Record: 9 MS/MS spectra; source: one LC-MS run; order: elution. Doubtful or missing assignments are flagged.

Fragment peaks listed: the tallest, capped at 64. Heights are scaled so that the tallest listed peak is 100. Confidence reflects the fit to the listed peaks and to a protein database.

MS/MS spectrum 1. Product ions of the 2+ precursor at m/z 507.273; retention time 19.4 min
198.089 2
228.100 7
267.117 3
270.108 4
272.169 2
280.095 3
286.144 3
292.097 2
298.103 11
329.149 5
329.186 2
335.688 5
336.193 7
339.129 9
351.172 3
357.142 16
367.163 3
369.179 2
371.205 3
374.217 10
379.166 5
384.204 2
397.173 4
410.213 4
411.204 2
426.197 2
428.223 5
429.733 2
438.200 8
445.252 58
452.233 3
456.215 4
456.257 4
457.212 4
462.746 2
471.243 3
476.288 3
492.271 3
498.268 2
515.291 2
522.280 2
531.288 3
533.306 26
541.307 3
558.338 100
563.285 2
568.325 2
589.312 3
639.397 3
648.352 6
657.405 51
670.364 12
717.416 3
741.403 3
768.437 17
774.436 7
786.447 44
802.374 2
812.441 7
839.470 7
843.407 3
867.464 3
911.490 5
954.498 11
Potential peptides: {"S(-h2o)SAEVIAQAR": "unlikely", "SS(-h2o)AEVIAQAR": "unlikely", "SSAE(-h2o)VIAQAR": "unlikely"}
Localization is not certain.
Taxon: Homo sapiens
Fragment ions under the best match:
y3: 374.217
y4: 445.252
y5: 558.338
y6: 657.405
y7: 786.447
b3: 228.100
b4: 357.142
b5: 456.215
y4-NH3: 428.223
y5-NH3: 541.307
y7-H2O: 768.437
y8-H2O: 839.470
b4-H2O: 339.129
b5-H2O: 438.200
a4: 329.149
parent-H2O(2+): 498.268

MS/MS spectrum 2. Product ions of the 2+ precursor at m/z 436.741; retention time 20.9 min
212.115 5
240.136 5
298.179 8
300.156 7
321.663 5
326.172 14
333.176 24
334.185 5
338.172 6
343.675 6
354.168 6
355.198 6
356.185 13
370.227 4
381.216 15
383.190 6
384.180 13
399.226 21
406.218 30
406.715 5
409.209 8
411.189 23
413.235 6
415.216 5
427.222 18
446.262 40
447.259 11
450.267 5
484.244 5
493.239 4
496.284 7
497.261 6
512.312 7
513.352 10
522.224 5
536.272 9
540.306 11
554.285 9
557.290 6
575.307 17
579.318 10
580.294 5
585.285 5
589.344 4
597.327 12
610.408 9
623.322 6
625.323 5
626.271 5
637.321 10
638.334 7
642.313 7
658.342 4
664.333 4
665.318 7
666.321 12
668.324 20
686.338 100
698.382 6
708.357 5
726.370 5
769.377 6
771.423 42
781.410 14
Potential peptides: {"TIT(-h2o)ELGEK": "likely", "T(-h2o)ITELGEK": "unlikely"}
Localization is not certain.
Taxon: Homo sapiens
Fragment ions under the best match:
y3: 333.176
y4: 446.262
y5: 575.307
y6: 658.342
y7: 771.423
b3: 298.179
b4: 427.222
b5: 540.306
b6: 597.327
b7: 726.370
y5-H2O: 557.290
b4-H2O: 409.209
b6-H2O: 579.318
b7-H2O: 708.357
a4: 399.226
a5: 512.312
internal ELG: 300.156
internal IT(-h2o)E: 326.172

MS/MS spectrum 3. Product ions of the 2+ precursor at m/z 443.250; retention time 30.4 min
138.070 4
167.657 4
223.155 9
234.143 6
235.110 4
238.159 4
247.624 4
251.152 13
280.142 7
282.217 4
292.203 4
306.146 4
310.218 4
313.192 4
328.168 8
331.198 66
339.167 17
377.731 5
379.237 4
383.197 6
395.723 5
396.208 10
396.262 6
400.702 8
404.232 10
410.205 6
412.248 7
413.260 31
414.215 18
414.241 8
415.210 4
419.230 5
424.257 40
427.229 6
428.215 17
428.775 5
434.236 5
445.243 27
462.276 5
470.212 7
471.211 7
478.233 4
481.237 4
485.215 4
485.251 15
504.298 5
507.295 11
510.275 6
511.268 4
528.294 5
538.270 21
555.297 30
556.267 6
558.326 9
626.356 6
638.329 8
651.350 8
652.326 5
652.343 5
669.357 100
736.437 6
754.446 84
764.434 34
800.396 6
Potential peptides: {"MLT(-h2o)INPSK": "probable"}
Mods: dehydration on T3 | Elemental formula: C39H68N10O11S | Calculated monoisotopic mass: 884.4790 Da | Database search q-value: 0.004 | Taxon: Homo sapiens | Residues whose order the peaks leave open: L2-T3, S7-K8
Fragment ions:
y2: 234.143
y3: 331.198
y4: 445.243
y5: 558.326
y7: 754.446
y7(2+): 377.731
b3: 328.168
b5: 555.297
b6: 652.343
y3-H2O: 313.192
y4-H2O: 427.229
y4-NH3: 428.215
y7-H2O: 736.437
b5-NH3: 538.270
parent-H2O(2+): 434.236
internal LT(-h2o)IN: 424.257

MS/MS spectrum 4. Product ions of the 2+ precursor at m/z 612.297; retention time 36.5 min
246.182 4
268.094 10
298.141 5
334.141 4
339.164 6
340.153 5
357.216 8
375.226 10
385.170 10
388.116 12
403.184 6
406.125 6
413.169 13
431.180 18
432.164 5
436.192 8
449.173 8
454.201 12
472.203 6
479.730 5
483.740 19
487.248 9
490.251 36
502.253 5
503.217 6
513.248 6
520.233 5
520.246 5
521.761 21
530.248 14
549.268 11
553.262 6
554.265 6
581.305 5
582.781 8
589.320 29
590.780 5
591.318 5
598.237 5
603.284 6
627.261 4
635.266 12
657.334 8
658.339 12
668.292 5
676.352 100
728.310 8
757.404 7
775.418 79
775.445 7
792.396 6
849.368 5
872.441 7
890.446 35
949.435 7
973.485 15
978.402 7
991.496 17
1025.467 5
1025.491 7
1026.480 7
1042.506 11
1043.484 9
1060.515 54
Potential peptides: {"YS(-h2o)TDVSVDEVK": "possible", "YST(-h2o)DVSVDEVK": "unlikely"}
Localization is not certain.
Fragment ions under the best match:
y2: 246.182
y3: 375.226
y4: 490.251
y5: 589.320
y6: 676.352
y7: 775.418
y8: 890.446
y9: 991.496
y10: 1060.515
b3: 334.141
b4: 449.173
b6: 635.266
b8: 849.368
b9: 978.402
y3-H2O: 357.216
y6-H2O: 658.339
y7-H2O: 757.404
y8-H2O: 872.441
y9-H2O: 973.485
y9-H2O(2+): 487.248
y10-H2O: 1042.506
y10-NH3: 1043.484
y10-H2O(2+): 521.761
parent-H2O(2+): 603.284
internal S(-h2o)TDV: 385.170
internal TDVS: 403.184
internal SVDE: 431.180

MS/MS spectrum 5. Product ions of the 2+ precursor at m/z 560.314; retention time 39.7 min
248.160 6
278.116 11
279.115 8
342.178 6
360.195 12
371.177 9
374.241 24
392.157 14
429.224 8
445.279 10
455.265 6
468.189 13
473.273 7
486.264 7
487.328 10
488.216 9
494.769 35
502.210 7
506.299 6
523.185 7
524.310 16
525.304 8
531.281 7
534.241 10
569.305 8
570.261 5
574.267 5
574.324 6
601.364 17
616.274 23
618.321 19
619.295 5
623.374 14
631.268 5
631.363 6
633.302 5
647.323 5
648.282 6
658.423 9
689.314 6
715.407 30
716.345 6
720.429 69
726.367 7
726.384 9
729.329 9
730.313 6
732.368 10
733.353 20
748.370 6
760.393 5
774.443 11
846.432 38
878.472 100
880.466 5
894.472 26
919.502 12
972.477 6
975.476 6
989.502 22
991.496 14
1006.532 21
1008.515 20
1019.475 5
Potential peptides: {"IQYNNLNLK": "confident"}
Mods: none | Elemental formula: C50H82N14O15 | Calculated monoisotopic mass: 1118.6084 Da | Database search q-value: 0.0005 | Taxon: Homo sapiens | Residues whose order the peaks leave open: N7-K9
Fragment ions:
y3: 374.241
y4: 487.328
y5: 601.364
y6: 715.407
y7: 878.472
y8: 1006.532
b5: 633.302
y8-NH3: 989.502
b5-NH3: 616.274
internal NNL: 342.178
internal YNN: 392.157
internal NLNL: 455.265

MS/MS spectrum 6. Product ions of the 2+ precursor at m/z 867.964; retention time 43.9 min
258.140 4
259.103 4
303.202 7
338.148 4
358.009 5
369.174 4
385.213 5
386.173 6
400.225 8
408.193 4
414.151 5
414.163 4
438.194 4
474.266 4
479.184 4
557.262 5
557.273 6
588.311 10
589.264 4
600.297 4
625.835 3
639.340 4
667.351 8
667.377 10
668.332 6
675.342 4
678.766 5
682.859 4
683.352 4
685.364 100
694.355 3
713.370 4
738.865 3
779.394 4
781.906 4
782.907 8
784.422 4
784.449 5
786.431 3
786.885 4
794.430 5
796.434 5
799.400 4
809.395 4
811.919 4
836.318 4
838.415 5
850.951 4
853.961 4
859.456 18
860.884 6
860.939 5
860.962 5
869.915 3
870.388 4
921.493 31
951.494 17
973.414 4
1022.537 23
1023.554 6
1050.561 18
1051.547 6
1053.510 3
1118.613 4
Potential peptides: {"IGSLDNITHVPGGGNK(fo)K": "likely", "IGSLDNITHVPGGGNKK(fo)": "unlikely"}
Localization is not certain.
Taxon: Homo sapiens
Fragment ions under the best match:
y2: 303.202
y4: 474.266
y6: 588.311
y7: 685.364
y8: 784.422
y9: 921.493
y10: 1022.537
y13(2+): 682.859
y15(2+): 782.907
b3: 258.140
b6: 600.297
b7: 713.370
b9: 951.494
b10: 1050.561
y3-NH3: 400.225
y7-NH3: 668.332
y11-NH3: 1118.613
b8-H2O: 796.434
parent-NH3(2+): 859.456

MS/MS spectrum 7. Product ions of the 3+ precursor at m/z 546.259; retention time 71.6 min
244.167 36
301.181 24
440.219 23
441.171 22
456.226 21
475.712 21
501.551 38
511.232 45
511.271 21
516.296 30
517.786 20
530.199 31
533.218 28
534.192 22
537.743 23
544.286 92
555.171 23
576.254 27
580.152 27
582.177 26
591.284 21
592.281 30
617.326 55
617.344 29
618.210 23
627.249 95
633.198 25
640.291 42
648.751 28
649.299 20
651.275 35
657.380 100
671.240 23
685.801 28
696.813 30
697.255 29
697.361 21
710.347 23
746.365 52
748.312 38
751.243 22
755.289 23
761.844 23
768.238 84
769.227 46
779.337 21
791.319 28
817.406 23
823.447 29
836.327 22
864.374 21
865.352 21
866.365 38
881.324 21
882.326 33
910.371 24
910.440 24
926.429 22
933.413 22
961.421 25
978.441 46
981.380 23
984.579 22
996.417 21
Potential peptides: {"VAVGSDADLVIWNPK plus an iron(III) ion in place of three protons (+52.911 Da), site not determined": "possible"}
Fragment ions:
y2: 244.167
y4: 544.286
y5: 657.380
b6: 582.177
b8: 768.238
b9: 881.324

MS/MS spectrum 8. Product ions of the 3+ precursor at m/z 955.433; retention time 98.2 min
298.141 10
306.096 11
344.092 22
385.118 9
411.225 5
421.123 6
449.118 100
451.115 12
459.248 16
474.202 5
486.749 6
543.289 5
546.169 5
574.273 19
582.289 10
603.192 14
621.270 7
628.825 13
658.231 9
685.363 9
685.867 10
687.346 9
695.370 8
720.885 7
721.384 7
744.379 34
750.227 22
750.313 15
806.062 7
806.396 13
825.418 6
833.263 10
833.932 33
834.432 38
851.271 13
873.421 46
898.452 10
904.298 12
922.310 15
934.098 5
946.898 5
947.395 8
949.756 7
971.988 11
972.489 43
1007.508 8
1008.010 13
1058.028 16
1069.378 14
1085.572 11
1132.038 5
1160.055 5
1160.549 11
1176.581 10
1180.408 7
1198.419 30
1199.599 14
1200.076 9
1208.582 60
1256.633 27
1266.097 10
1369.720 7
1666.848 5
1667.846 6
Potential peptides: {"(fo)-MC(pam)DPGM(ox)TAFEPEALGNLVEGLDFHR": "probable"}
Mods: formylation on the N-terminus, propionamide on C2 and oxidation on M6 | Elemental formula: C123H186N32O41S3 | Calculated monoisotopic mass: 2863.2615 Da | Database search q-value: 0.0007 | Taxon: Homo sapiens | Residues whose order the peaks leave open: M1-C2, P11-E12, G15-N16, G20-L21, F23-R25
Fragment ions:
y3: 459.248
y4: 574.273
y6: 744.379
y7: 873.421
y8: 972.489
y8(2+): 486.749
y9: 1085.572
y9(2+): 543.289
y11: 1256.633
y11(2+): 628.825
y12: 1369.720
y12(2+): 685.363
y13(2+): 720.885
y15: 1666.848
y15(2+): 833.932
y16(2+): 898.452
y17(2+): 971.988
y18(2+): 1007.508
y19(2+): 1058.028
y21(2+): 1160.055
y22(2+): 1208.582
y22(3+): 806.062
y23(2+): 1266.097
b3: 449.118
b4: 546.169
b5: 603.192
b6: 750.227
b7: 851.271
b8: 922.310
b9: 1069.378
b10: 1198.419
y15-NH3(2+): 825.418
y22-CH4SO(2+): 1176.581
y22-NH3(2+): 1200.076
b7-H2O: 833.263
b8-H2O: 904.298
b10-H2O: 1180.408
a2: 306.096
a3: 421.123
parent-CH4SO(3+): 934.098
parent-NH3(3+): 949.756
internal PEA: 298.141
internal PEAL: 411.225
internal PGM(ox)TA: 474.202
internal PEALGN: 582.289
internal PGM(ox)TAF: 621.270
y12(2+) iso1: 685.867
y13(2+) iso1: 721.384
y22(3+) iso1: 806.396
y15(2+) iso1: 834.432
y18(2+) iso1: 1008.010
y21(2+) iso1: 1160.549
y15 iso1: 1667.846

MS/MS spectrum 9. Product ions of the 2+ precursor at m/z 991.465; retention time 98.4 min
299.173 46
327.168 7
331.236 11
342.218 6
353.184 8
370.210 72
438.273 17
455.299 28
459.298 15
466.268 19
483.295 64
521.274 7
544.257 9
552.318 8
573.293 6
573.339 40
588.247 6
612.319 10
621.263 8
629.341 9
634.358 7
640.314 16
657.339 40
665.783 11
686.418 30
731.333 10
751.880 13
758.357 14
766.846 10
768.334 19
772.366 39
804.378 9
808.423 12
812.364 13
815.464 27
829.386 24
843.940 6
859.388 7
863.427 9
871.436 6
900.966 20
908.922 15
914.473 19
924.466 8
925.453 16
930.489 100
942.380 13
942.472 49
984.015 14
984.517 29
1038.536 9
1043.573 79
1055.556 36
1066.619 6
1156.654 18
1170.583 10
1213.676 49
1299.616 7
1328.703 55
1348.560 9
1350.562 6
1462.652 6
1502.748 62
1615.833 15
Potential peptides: {"DRYDAFC(pam)FTSALAGQVF": "probable"}
Mods: propionamide on C7 | Elemental formula: C90H128N22O27S | Calculated monoisotopic mass: 1980.9040 Da | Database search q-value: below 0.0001 | Taxon: Homo sapiens | Residues whose order the peaks leave open: D1-A5, F8-A11, G14-Q15
Fragment ions:
y5: 521.274
y6: 634.358
b5: 621.263
b6: 768.334
b7: 942.380
b11: 1348.560
b12(2+): 731.333
b13(2+): 766.846
b15(2+): 859.388
b16(2+): 908.922
b11-H2O(2+): 665.783

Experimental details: The sample is from Homo sapiens. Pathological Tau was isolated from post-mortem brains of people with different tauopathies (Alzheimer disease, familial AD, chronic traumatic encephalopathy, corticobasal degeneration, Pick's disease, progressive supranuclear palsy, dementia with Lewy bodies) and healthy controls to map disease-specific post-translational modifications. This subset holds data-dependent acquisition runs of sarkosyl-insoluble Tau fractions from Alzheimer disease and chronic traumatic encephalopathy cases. The sample: material: cerebral cortex; clinical group: chronic traumatic encephalopathy; extract: sarkosyl-insoluble fraction. Proteins were digested with trypsin. Data were collected on timsTOF Pro.